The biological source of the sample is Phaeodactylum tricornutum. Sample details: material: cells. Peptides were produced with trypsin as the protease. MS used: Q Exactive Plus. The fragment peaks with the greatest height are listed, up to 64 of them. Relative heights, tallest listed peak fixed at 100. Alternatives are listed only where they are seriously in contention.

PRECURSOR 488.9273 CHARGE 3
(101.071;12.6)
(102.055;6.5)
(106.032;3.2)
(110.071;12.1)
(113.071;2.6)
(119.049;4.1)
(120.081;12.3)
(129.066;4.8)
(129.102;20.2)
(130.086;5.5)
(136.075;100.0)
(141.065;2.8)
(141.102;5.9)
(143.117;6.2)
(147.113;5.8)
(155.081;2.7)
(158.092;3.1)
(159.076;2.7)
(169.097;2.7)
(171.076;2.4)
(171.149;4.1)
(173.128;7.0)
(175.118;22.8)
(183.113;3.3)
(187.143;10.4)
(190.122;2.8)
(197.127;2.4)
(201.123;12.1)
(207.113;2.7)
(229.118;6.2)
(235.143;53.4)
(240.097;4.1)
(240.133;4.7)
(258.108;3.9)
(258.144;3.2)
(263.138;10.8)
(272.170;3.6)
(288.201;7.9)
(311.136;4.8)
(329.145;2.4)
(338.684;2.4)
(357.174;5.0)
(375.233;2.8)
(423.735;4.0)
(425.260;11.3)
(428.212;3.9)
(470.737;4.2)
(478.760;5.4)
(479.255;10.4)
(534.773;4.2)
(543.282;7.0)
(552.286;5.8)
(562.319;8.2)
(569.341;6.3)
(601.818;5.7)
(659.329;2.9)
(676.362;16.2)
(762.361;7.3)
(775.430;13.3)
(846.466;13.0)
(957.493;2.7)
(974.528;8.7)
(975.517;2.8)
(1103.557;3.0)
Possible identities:
1) YVVEQAVNHHIR, probability 99%
PTMs: none
Chemical formula: C65H101N21O18
Precursor error: -2.2 ppm
Cleavages seen: 10 of 11
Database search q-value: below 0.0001
Neutral mass: 1463.760 Da
Fragment ions: immonium Q 101.071, immonium E 102.055, immonium H 110.071, immonium Y 136.075, y1-NH3 158.092, y1 175.118, internal VE-CO 201.123, internal VE 229.118, a2 235.143, internal EQ-H2O 240.097, internal EQ 258.108, b2 263.138, y2 288.201, internal EQA-H2O 311.136, internal EQA 329.145, y5²⁺ 338.684, internal VEQ 357.174, y7²⁺ 423.735, y3 425.260, internal VEQA 428.212, y8-NH3²⁺ 479.255, y9-H2O²⁺ 543.282, y9²⁺ 552.286, y4 562.319, y10²⁺ 601.818, y5-NH3 659.329, y5 676.362, y6 775.430, y7 846.466, y8-NH3 957.493, y8 974.528, y9 1103.557